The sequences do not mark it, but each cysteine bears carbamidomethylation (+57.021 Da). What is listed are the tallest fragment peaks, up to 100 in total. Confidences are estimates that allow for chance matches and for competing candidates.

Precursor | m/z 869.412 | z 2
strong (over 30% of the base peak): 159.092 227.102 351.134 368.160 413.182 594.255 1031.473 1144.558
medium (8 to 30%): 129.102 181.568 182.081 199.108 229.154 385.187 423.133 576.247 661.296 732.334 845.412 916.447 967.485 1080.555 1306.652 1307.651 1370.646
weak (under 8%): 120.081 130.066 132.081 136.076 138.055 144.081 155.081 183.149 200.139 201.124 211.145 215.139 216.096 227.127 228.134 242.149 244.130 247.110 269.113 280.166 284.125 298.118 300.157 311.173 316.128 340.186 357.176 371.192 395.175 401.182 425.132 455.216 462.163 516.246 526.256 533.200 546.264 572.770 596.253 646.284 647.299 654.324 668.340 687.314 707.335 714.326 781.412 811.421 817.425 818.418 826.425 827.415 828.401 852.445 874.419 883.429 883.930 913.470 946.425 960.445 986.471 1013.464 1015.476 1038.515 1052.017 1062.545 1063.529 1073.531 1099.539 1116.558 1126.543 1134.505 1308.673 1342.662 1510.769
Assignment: AKAM[Oxidation]QDALADLPEWY
Match probability: 99%
Modifications: oxidation on M4 | Calculated mass: 1736.8080 Da | Matched intensity: 64% | Protein match: Leucine--tRNA ligase, mitochondrial (LARS2, Q15031) | Protein positions: 249-263
Assignments: 136.076: immonium Y, 159.092: immonium W, 182.081: y1, 183.149: int. LP-CO, 199.108: int. PE-CO, 200.139: b2, 211.145: int. LP, 227.102: int. PE, 298.118: int. EW-H2O, 300.157: int. DAL, 316.128: int. EW, 340.186: int. LPE, 368.160: y2, 371.192: int. DALA, 401.182: b4-NH3, 413.182: int. PEW, 462.163: int. AM[Oxidation]QD, 516.246: b10 2+, 546.264: b5, 576.247: y4-H2O, 594.255: y4, 661.296: b6, 707.335: y5, 714.326: b7-H2O, 732.334: b7, 781.412: b8-CH4SO, 817.425: a8, 827.415: b8-H2O, 828.401: b8-NH3, 845.412: b8, 916.447: b9, 967.485: b10-CH4SO, 1013.464: b10-H2O, 1031.473: b10, 1126.543: b11-H2O, 1144.558: b11, 1306.652: b13-CH4SO, 1307.651: b13-CH4SO iso1, 1342.662: a13, 1370.646: b13

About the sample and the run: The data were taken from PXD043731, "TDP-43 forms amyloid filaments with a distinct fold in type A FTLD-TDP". Sample origin: Homo sapiens. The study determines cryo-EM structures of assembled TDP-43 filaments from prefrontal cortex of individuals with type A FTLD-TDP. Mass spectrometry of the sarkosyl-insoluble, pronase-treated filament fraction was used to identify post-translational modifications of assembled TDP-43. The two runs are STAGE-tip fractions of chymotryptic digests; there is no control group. Digestion of the proteins employed chymotrypsin. MS/MS on Orbitrap Eclipse, fragmentation by HCD.